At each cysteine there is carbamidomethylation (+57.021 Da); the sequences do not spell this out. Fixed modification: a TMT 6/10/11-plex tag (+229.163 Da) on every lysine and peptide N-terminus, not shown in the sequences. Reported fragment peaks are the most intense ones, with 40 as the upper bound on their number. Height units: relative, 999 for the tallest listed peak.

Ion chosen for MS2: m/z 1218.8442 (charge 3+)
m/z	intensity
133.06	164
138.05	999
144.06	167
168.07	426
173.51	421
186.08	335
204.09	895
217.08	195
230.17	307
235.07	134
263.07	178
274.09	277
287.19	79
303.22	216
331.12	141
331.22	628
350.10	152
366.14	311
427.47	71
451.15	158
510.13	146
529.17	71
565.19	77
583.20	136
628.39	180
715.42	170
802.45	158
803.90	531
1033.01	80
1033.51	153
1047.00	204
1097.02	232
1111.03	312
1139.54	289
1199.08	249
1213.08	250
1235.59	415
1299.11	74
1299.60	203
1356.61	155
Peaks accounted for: y1 = 133.06 | y5 = 583.20 | b1 = 331.22 | b4 = 628.39 | b5 = 715.42 | b6 = 802.45 | b11 = 1235.59 | b15++ = 803.90 | b20++ = 1047.00 | b21++ = 1111.03 | b22++ = 1139.54 | b23++ = 1213.08 | b25++ = 1299.11 | b26++ = 1356.61 | y2-NH3 = 217.08 | y3-H2O = 331.12 | y5-H2O = 565.19 | a1 = 303.22 | int SM[+15.9949] = 235.07 | int M[+15.9949]D = 263.07 | int SM[+15.9949]D = 350.10 | int SM[+15.9949]DT = 451.15 | int CSM[+15.9949]D = 510.13 | tag ion = 230.17 | b25++ isotope = 1299.60
Peptide matches:
#1 TPSLSSSGSSDGGTRPSSSQQGFGDDEACSM[+15.9949]DTN - highly likely
Monoisotopic mass: 3653.5169 Da
Precursor mass error: -1.7 ppm
Explained intensity: 54%
Protein: Ubiquitin carboxyl-terminal hydrolase 4 (USP4, Q13107)
Residues: 930-963
Measured neutral mass: 3653.511 Da

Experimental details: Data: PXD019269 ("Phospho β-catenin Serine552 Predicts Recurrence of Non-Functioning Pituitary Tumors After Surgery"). This one is from Homo sapiens. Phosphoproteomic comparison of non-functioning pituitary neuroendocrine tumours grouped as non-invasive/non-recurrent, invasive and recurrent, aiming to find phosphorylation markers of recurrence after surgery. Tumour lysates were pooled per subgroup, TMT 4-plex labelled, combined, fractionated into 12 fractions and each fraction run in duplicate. The sample: material: pituitary tumour tissue; clinical group: non-functioning pituitary tumour; extract: TiO2 phosphopeptide enrichment; tmt channels: non-invasive/non-recurrent (126), invasive (127, 129), recurrent (130); fraction: bRPLC fraction 9. The peptides come from proteins digested with trypsin. Setup: LTQ Orbitrap, HCD.